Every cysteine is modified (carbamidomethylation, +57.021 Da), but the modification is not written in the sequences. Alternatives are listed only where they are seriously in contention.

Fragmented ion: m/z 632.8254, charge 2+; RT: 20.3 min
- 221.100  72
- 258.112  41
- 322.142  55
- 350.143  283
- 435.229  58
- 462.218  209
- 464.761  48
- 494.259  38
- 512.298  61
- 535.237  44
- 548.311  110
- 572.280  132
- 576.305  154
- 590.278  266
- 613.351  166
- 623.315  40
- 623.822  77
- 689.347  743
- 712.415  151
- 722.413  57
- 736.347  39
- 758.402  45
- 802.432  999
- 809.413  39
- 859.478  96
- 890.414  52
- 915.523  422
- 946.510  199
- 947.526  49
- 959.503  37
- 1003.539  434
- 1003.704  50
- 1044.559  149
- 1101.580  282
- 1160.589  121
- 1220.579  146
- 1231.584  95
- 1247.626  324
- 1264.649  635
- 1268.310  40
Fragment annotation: 512.298 (y4), 613.351 (y5 +T), 712.415 (y6 +V), 859.478 (y7 +F), 946.510 (y8 +S), 1003.539 (y9 +G), 890.414 (b8), 464.761 (y8-18(2+)), 535.237 (b5-18), 736.347 (b7-17), 623.822 (prec-18(2+)), 1264.649 (prec)
Sequences that fit:
* NFGSFVTHVTR [firm, 99%]
PTMs: none
Elemental formula: C57H85N17O16
Calculated monoisotopic mass: 1263.6360 Da
Mass error: +0.2 ppm
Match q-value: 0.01
Residues the ladder does not order: N1-F2, V9-R11
Probable second peptide in the scan: YGEILVQEDAK (2+, m/z 632.82): 576.305 (b5), 590.278 (y5), 689.347 (y6), 802.432 (y7), 915.523 (y8), 1044.559 (y9), 1101.580 (y10)

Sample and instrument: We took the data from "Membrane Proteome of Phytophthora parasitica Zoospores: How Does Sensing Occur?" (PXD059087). The analysed material came from Phytophthora nicotianae. Recorded for this sample: material: zoospore flagella membrane fraction; time: zoospore stage; medium: V8 liquid medium, then 2% water agar for 7 days, zoospores released in water; extract: membrane-enriched (Mem-PER), SDS-PAGE gel band in-gel tryptic digest. The digesting enzyme was trypsin. Measured on timsTOF Pro.